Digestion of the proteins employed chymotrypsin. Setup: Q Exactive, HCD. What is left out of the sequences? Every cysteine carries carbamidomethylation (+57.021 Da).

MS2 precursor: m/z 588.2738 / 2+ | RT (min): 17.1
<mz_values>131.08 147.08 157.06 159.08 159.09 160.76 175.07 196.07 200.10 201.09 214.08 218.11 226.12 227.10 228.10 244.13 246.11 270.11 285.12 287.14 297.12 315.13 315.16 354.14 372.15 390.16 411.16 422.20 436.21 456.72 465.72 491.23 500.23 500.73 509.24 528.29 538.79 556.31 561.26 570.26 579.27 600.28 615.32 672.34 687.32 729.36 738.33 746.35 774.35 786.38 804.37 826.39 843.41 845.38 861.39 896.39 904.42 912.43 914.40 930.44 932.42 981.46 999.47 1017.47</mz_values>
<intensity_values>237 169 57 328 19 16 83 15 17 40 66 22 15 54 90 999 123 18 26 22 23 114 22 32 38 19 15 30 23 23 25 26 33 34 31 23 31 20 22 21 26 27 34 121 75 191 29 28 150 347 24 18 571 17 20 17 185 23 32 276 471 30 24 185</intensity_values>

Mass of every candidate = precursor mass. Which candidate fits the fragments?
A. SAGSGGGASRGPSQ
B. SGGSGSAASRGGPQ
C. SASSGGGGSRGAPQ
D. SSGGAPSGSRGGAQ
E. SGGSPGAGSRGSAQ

C, sequence SASSGGGGSRGAPQ. Matched b and y ion counts: 5 for A, 4 for B, 18 for C, 3 for D and 3 for E.

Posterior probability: 99%
Peak assignments: {"y1": 147.08, "y2": 244.13, "y5": 528.29, "y6": 615.32, "y7": 672.34, "y8": 729.36, "y9": 786.38, "y10": 843.41, "y10^2+": 422.20, "y11": 930.44, "y11^2+": 465.72, "y12": 1017.47, "y12^2+": 509.24, "b2": 159.08, "b3": 246.11, "b5": 390.16, "b11": 861.39, "b12": 932.42, "y2-H2O": 226.12, "y2-NH3": 227.10, "y10-NH3": 826.39, "y11-H2O": 912.43, "y11-H2O^2+": 456.72, "y12-H2O^2+": 500.23, "b3-H2O": 228.10, "b4-H2O": 315.13, "b5-H2O": 372.15, "b12-H2O": 914.40, "a2": 131.08, "a3": 218.11, "a12": 904.42, "int. SS-H2O": 157.06, "int. SS": 175.07, "y12-H2O^2+ 13C": 500.73}